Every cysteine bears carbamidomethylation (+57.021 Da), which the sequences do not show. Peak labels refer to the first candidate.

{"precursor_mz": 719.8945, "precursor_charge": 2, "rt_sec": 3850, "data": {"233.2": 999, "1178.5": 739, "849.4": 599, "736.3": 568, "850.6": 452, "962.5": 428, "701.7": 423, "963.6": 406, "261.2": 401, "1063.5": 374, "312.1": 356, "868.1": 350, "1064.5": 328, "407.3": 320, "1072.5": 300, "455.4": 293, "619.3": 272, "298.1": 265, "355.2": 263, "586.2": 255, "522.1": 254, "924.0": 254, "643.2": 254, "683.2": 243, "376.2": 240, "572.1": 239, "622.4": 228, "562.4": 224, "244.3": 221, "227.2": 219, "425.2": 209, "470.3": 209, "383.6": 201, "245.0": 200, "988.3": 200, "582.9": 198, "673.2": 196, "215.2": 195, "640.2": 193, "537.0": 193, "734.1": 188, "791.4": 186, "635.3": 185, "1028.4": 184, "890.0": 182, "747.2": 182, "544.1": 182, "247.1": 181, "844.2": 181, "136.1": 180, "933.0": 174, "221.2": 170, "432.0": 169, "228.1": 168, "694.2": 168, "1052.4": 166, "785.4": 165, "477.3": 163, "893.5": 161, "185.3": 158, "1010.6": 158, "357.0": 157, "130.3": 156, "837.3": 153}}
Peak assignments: 244.3 -> y2 +PK, 407.3 -> y3 +Y, 522.1 -> y4 +D, 635.3 -> y5 +L, 736.3 -> y6 +T, 849.4 -> y7 +L, 425.2 -> y7²⁺, 962.5 -> y8 +L, 1063.5 -> y9 +T, 1178.5 -> y10 +D, 261.2 -> b2 +FL, 376.2 -> b3 +D, 477.3 -> b4 +T, 572.1 -> b5-H2O, 233.2 -> a2, 562.4 -> a5, 136.1 -> immonium Y
Putative IDs: {"FLDTLLTLDYPK": "99%"}
PTMs: none
Molecular formula: C69H107N13O20
Theoretical neutral mass: 1437.7755 Da
Precursor error: -0.8 ppm
Matched intensity: 38%
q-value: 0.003
Measured neutral mass: 1437.774 Da
Residues whose order the peaks leave open: F1-L2, P11-K12

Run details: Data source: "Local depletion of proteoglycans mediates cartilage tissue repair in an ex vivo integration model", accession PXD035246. The sample was taken from Sus scrofa domesticus. Recorded for this sample: material: articular cartilage explant; medium: SILAC DMEM with 10% dialyzed FBS, heavy arginine and lysine. Peptides were produced with trypsin as the protease. Recorded with HCD fragmentation (instrument: Orbitrap Fusion Lumos). The fragment scans are low resolution (about ±0.5 m/z).